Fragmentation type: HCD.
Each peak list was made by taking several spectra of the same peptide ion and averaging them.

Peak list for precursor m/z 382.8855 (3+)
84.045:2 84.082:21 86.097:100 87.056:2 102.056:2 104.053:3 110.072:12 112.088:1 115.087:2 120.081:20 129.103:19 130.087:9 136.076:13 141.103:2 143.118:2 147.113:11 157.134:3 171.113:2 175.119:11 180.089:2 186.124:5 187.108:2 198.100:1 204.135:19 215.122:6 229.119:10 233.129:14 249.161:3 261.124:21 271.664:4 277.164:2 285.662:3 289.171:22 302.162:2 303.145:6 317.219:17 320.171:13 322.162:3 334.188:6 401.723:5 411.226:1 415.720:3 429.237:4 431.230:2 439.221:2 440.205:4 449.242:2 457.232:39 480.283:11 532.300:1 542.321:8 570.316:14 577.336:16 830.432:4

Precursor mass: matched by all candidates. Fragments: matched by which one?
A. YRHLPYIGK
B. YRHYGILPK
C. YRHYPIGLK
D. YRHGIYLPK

A

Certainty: secure
Assigned peaks:
  84.082 K-NH3 immonium
  86.097 L/I immonium
  110.072 H immonium
  112.088 R-NH3 immonium
  129.103 y1-H2O
  130.087 y1-NH3
  136.076 Y immonium
  143.118 internal-IG-CO
  147.113 y1
  171.113 internal-IG
  186.124 y2-H2O
  187.108 y2-NH3
  204.135 y2
  229.119 b3++
  233.129 internal-PY-CO
  261.124 internal-PY
  285.662 b4++
  289.171 y5++
  302.162 b2-H2O
  303.145 b2-NH3
  317.219 y3
  320.171 b2
  334.188 b5++
  415.720 b6++
  429.237 a3
  431.230 internal-PYIG
  439.221 b3-H2O
  440.205 b3-NH3
  457.232 b3
  480.283 y4
  542.321 a4
  570.316 b4
  577.336 y5
  830.432 b6